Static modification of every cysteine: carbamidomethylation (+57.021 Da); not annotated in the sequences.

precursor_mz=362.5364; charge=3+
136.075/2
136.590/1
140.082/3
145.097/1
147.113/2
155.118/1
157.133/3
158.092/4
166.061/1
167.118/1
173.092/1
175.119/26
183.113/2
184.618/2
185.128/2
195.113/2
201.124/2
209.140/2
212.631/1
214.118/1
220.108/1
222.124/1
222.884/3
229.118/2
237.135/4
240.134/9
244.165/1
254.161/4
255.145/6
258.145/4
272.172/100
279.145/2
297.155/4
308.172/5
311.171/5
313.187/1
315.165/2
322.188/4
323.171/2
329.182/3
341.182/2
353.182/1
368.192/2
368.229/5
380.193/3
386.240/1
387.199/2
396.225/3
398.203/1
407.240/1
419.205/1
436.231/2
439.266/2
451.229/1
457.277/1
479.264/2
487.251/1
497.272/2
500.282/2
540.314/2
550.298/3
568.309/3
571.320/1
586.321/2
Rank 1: EKGVTALDPR
Match probability: 99%
Modified residues: none
Formula: C46H80N14O16
Error: -0.3 ppm
Share of listed intensity explained: 71%
Backbone bonds with an ion: 7 of 9
Source protein: Phosphoribulokinase (KK1_000611, A0A151SI13)
Position in protein: 129-138
Precursor neutral mass: 1084.587 Da
Residues whose order the peaks leave open: E1-K2, V4-T5
Fragment annotation: 136.59 y(2)++; 145.10 internal TA-CO; 157.13 internal AL-CO; 158.09 y(1)-NH3; 173.09 internal TA; 175.12 y(1); 183.11 internal VT-H2O; 185.13 internal AL; 201.12 internal VT; 229.12 internal LD; 240.13 b(2)-H2O; 254.16 y(2)-H2O; 255.15 y(2)-NH3; 258.15 b(2); 272.17 y(2); 297.16 b(3)-H2O; 315.17 b(3); 329.18 internal GVTA; 386.24 internal KGVT; 387.20 y(3); 396.23 b(4)-H2O; 497.27 b(5)-H2O; 500.28 y(4); 568.31 b(6)-H2O; 571.32 y(5); 586.32 b(6)

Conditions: organism=Cajanus cajan. Conditions of this sample: material: leaf. Proteins were subjected to digestion with trypsin. Instrument of acquisition: Q Exactive HF.